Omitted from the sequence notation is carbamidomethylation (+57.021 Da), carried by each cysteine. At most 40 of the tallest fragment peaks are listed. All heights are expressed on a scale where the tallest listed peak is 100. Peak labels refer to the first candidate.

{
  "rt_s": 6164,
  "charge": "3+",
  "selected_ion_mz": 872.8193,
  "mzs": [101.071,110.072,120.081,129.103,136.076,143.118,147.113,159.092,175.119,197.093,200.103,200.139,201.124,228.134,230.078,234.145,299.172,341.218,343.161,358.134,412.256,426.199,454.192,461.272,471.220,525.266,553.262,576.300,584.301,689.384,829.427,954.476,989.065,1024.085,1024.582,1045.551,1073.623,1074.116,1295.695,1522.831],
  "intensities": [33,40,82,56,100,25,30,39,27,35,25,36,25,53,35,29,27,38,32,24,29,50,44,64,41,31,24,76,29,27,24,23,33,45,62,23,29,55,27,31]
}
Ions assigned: 147.113 y1 +K, 234.145 y2 +S, 461.272 y5 +GGL, 576.300 y6 +N[Deamidated], 689.384 y7 +L, 1045.551 y10 +QDI, 1295.695 y12 +HI, 1522.831 y14 +VQ, 1024.085 y19++, 1073.623 y20++ +V, 358.134 b4, 471.220 b5 +L, 129.103 y1-H2O, 454.192 b5-NH3, 553.262 b6-NH3, 101.071 a2, 228.134 int. GGL, 230.078 int. N[Deamidated]GG, 299.172 int. AIN, 341.218 int. INL, 343.161 int. DNL, 412.256 int. AINL, 110.072 H immonium, 1024.582 y19++ isotope, 1074.116 y20++ isotope
Ranking:
1. GADNLVAINLIVQHIQDILN[Deamidated]GGLSK, probability 90%
PTMs: deamidation on N20
Calculated monoisotopic mass: 2615.4283 Da
Bond coverage: 11 of 24
Taxon: Mus musculus
Stretches of unproven order: G1-N4, A7-I11, V12-Q13, H14-I15, Q16-I18, G21-L23

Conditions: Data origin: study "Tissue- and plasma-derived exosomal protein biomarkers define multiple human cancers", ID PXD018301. The study's record names Homo sapiens and Mus musculus. Recorded for this sample: strain: 4T1 (breast cancer cell line); material: exosomes from cell culture supernatant; extract: sequential ultracentrifugation, tryptic digest. enzyme=trypsin. Ion dissociation was performed by HCD.